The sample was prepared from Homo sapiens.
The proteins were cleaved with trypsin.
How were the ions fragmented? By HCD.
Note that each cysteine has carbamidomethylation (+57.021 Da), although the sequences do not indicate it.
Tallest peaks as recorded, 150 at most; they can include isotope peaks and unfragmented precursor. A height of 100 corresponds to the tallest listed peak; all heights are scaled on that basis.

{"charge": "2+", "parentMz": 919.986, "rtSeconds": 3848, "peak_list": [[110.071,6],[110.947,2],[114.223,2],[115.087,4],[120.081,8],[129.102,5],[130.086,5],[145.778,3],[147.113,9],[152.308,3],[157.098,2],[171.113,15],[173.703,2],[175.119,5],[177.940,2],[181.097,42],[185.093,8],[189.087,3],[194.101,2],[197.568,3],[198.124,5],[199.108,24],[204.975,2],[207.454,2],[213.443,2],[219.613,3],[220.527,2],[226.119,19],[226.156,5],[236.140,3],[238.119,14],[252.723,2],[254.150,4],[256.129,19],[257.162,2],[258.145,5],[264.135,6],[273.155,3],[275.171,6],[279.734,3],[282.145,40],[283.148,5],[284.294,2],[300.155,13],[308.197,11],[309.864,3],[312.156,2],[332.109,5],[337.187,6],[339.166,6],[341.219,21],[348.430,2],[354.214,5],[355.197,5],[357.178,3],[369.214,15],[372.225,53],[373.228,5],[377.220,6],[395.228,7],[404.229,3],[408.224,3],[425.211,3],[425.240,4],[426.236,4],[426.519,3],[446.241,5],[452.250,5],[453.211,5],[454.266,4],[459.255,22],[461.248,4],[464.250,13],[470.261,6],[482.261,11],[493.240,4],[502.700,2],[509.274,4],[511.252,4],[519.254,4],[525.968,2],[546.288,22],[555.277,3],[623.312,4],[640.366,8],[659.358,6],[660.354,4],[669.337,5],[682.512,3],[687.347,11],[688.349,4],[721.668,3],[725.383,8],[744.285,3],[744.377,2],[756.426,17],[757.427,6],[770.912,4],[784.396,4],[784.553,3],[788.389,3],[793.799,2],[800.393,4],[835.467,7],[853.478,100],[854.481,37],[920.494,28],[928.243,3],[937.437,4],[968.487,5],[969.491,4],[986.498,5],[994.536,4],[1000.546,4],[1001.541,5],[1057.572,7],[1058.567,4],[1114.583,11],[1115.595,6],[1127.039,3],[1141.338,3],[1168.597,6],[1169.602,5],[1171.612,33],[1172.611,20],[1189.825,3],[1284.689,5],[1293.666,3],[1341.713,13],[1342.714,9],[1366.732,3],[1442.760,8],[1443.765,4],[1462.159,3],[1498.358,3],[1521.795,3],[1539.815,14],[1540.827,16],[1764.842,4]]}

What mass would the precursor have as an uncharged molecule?
1837.957 Da, i.e. (m/z − 1.00728) × 2.

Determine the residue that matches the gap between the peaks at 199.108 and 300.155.
The difference is 101.047, which corresponds to threonine (T), residue mass 101.048.

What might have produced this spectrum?
PTTPTGLGGGFPPLSSPQK
Estimated confidence: 0.99
Runners-up: nothing close

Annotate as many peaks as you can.
120.08 imm F; 129.10 y1-H2O; 130.09 y1-NH3; 147.11 y1; 157.10 internal SP-CO; 171.11 a2; 181.10 b2-H2O; 185.09 internal SP; 198.12 internal PQ-CO; 199.11 b2; 226.12 internal PQ; 238.12 internal PTG-H2O; 256.13 internal PTG; 257.16 y2-H2O; 258.15 y2-NH3; 275.17 y2; 282.15 b3-H2O; 283.15 b3-H2O 13C; 300.16 b3; 308.20 internal PPL; 354.21 y3-H2O; 355.20 y3-NH3; 357.18 internal TPTG; 369.21 internal PTGL; 372.23 y3; 373.23 y3 13C; 395.23 internal PPLS; 426.24 internal PTGLG; 459.26 y4; 482.26 internal PPLSS; 546.29 y5; 555.28 b6; 725.38 b8; 756.43 y7; 757.43 y7 13C; 835.47 y8-H2O; 853.48 y8; 854.48 y8 13C; 968.49 b11-H2O; 969.49 b11-H2O 13C; 986.50 b11; 1000.55 y9; 1001.54 y9 13C; 1057.57 y10; 1058.57 y10 13C; 1114.58 y11; 1115.60 y11 13C; 1171.61 y12; 1172.61 y12 13C; 1284.69 y13; 1341.71 y14; 1342.71 y14 13C; 1442.76 y15; 1443.77 y15 13C; 1521.80 y16-H2O; 1539.82 y16; 1540.83 y16 13C

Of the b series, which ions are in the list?
b2, b3, b6, b8 and b11.

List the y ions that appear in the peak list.
y1, y2, y3, y4, y5, y7, y8, y9, y10, y11, y12, y13, y14, y15 and y16.

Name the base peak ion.
For m/z 853.478, the assignment is y8: the last 8 residues (PPLSSPQK), charge 1+.